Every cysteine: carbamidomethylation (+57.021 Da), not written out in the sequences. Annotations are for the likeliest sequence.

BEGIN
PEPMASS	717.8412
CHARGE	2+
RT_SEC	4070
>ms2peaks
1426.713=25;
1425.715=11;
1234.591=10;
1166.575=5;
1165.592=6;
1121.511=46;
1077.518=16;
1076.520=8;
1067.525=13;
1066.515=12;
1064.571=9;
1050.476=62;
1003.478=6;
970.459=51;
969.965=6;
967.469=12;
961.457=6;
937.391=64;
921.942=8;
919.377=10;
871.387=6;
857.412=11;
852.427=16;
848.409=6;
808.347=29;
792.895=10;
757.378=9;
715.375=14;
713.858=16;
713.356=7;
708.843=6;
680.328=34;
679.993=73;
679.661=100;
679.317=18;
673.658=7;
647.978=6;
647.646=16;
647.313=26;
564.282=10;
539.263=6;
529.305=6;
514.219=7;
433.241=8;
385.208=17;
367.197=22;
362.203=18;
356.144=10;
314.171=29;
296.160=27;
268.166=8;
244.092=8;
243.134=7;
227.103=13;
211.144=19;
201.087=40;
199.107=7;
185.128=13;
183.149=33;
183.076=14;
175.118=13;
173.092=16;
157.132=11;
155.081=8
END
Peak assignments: 362.203 [y3], 433.241 [y4], 564.282 [y5], 808.347 [y7], 937.391 [y8], 1050.476 [y9], 1121.511 [y10], 1234.591 [y11], 201.087 [b2], 314.171 [b3], 385.208 [b4], 919.377 [y8-H2O], 183.076 [b2-H2O], 296.160 [b3-H2O], 367.197 [b4-H2O], 173.092 [a2], 708.843 [precursor-H2O^2]
Matches:
  EALALEEDMASQK, 99%
Modified residues: none
Molecular formula: C59H99N15O24S
Calculated monoisotopic mass: 1433.6708 Da
Mass error: -2.1 ppm
Intensity explained: 37%
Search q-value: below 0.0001
Likely co-fragmented peptide: LPPEEASPYVVDHGESGPLR, charge 3, m/z 717.02; its peaks: 175.118 [y1], 211.144 [b2], 529.305 [y5], 715.375 [y7], 852.427 [y8], 1165.592 [y11], 1425.715 [y13]

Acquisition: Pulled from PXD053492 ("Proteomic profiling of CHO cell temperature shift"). Source species: Cricetulus griseus. Proteins were subjected to digestion with trypsin. Acquisition: HCD on Orbitrap Eclipse.